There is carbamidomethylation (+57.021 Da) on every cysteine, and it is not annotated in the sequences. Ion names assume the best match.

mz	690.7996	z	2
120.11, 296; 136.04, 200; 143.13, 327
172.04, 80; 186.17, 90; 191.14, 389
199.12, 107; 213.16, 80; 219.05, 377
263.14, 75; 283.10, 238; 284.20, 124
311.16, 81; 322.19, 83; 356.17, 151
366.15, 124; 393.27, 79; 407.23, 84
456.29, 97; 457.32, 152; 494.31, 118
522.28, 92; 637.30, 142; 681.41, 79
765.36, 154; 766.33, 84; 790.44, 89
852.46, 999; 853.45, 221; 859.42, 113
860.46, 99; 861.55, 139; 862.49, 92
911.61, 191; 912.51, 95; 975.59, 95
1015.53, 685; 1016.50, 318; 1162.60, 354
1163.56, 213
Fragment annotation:
* 852.46 = y7
* 1015.53 = y8
* 191.14 = a2
* 219.05 = b2
* 1162.60 = y9
* 1016.50 = y8+i
* 120.11 = imm(F)
* 853.45 = y7+i
* 1163.56 = y9+i
* 136.04 = imm(Y)
* 765.36 = y6
* 637.30 = y5
* 366.15 = b3
* 859.42 = b7
* 522.28 = y4
* 766.33 = y6+i
* 322.19 = y2
* 393.27 = y3
Best hit: SMFYSQDEAFR - 99%
Modified residues: none
Elemental formula: C61H85N15O20S
Error: +2.2 ppm
Cleavages seen: 8 of 10
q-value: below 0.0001
Protein match: Transcriptional regulator protein-like protein (Nmar_1338, A9A2J5)
Location: 231-241
Organism: Nitrosopumilus maritimus
Precursor neutral mass: 1379.585 Da
Order not shown by the fragments: S1-M2, F10-R11

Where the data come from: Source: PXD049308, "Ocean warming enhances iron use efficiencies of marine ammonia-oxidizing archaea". The biological material was derived from Nitrosopumilus maritimus SCM1. Experimental condition: strain: SCM1; material: whole cells; medium: trace metal clean medium with 1 mM ammonia. Proteins were proteolysed with trypsin. The mass spectrometer used for acquisition was Orbitrap Fusion. Fragment tolerance: 0.5 m/z.